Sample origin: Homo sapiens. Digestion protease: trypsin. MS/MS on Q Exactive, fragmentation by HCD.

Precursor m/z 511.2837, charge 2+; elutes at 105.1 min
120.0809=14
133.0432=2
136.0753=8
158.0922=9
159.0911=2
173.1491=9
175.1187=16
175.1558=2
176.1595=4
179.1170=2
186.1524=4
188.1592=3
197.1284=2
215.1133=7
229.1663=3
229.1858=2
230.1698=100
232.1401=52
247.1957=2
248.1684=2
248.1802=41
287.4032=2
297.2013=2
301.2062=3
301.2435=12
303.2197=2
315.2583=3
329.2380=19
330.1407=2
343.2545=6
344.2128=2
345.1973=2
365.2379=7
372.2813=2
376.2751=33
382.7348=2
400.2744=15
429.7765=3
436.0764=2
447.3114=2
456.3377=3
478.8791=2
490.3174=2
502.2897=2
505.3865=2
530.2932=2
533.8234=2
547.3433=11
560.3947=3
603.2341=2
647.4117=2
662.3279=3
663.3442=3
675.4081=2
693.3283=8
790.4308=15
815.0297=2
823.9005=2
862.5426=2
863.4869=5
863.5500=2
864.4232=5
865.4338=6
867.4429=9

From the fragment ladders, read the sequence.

The precursor is at m/z 511.2837, its charge is 2+, and its neutral mass is 1020.553 Da.

y fragments, read from the C-terminus, starting with one water and one proton (19.018):
y1 175.1187: +156.1009 = R
y2 232.1401: +57.0214 = G
y? 693.3283: +461.1882 = a gap of unknown composition
Remaining mass between the last y ion and MH+: 328.23 = V with the terminal +229.16

b ions: N-terminus first, starting mass one proton (1.007):
b1 329.2380: +328.2307 = V with the terminal +229.16
b2 400.2744: +71.0364 = A
b3 547.3433: +147.0689 = F
b4 675.4081: +128.0648 = Q
b5 790.4308: +115.0227 = D
MH+ less water exceeds the last b ion by 213.12, corresponding to a gap consistent with G + R, or N + V

We match the spectrum to (tmt)-VAFQDGR, calculated mass 1020.556 Da.

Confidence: near certain
Matched peaks: immonium F 120.08, y1-NH3 158.09, y1 175.12, y2-NH3 215.11, tag ion 230.17, y2 232.14, a1 301.24, b1 329.24, y3-NH3 330.14, a2 372.28, b2 400.27, b3 547.34, b4 675.41, y6 693.33, b5 790.43